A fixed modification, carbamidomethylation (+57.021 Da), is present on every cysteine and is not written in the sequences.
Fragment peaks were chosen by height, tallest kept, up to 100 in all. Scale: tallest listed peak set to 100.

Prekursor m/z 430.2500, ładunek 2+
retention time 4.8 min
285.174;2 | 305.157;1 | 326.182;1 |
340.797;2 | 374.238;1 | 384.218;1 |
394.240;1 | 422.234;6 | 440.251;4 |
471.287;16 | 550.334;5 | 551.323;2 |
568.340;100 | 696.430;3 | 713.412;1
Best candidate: YKPPQVK
Conf.: 99%
PTMs: none
Molecular formula: C41H66N10O10
Mass error: -12.7 ppm
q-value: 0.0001
Protein: Uncharacterized protein (PDIGIT_LOCUS13216, A0A9W4UTH9)
Location: 52-58
Taxon: Periconia digitata
Measured neutral mass: 858.485 Da
Specificity: one end was not made by the enzyme
Residues the ladder does not order: Q5-V6
Peaks accounted for: y5 at 568.340 | y4 at 471.287 | internal-PPQV at 422.234 | y6 at 696.430 | y5-NH3 at 551.323 | b6 at 713.412 | y3 at 374.238

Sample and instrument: The biological material was derived from Periconia digitata. Recorded for this sample: strain: Y3 (CNCM I-4278); material: mycelium. Cleavage enzyme: trypsin. Run on timsTOF Pro.